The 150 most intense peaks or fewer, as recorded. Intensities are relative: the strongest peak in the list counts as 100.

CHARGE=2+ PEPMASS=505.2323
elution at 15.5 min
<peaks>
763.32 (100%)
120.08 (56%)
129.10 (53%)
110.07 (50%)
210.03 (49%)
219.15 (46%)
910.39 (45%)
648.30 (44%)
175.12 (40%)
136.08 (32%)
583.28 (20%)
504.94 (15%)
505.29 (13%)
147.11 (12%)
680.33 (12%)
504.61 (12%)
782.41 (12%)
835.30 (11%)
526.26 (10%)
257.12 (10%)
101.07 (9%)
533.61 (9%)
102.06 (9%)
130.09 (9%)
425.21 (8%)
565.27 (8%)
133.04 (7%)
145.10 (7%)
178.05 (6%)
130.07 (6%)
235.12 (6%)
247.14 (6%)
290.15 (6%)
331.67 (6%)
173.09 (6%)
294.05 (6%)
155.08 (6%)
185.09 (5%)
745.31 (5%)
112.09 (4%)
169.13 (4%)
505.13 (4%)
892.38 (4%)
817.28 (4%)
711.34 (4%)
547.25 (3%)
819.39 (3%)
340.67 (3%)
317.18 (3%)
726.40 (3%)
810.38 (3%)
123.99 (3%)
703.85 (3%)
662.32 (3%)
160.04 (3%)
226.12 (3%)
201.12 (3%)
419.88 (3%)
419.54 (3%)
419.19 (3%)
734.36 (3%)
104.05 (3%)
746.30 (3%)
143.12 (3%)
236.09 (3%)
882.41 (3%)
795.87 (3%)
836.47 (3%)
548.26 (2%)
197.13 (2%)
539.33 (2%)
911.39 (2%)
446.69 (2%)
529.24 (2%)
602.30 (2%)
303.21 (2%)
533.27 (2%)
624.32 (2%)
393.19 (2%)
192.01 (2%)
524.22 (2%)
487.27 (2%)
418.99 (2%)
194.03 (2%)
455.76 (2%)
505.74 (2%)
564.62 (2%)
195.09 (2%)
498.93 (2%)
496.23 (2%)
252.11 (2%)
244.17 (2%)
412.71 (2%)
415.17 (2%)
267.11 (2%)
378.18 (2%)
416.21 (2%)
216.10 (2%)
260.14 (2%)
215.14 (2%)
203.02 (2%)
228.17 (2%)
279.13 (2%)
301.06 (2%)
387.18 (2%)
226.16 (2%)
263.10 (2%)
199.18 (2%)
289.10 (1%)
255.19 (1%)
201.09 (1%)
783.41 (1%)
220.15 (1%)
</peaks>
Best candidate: VFDTQEDR
Assignment confidence: very high
PTMs: none
Mass error: -1.2 ppm
Cleavages seen: 7 of 7
Neutral mass: 1008.450 Da
Residues whose order the peaks leave open: none
Ions assigned:
101.07: immonium Q
102.06: immonium E
112.09: immonium R-NH3
120.08: immonium F
175.12: y_1
219.15: a_2
220.15: a_2 isotope
247.14: b_2
263.10: internal-FD
290.15: y_2
419.19: y_3
446.69: y_7-H2O^2+
496.23: prec-H2O^2+
529.24: y_4-H2O
547.25: y_4
648.30: y_5
745.31: y_6-H2O
763.32: y_6
892.38: y_7-H2O
910.39: y_7
911.39: y_7 isotope

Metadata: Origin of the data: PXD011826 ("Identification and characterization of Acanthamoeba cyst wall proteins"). The biological material was derived from Acanthamoeba castellanii str. Neff. Proteomic identification of cyst wall proteins of Acanthamoeba castellanii from purified mature cyst walls. Biological replicates were digested in solution or in gel with trypsin or chymotrypsin and analysed by LC-MS/MS to identify lectin families. Sample conditions: strain: Neff; material: purified mature cyst walls. The protease here was trypsin.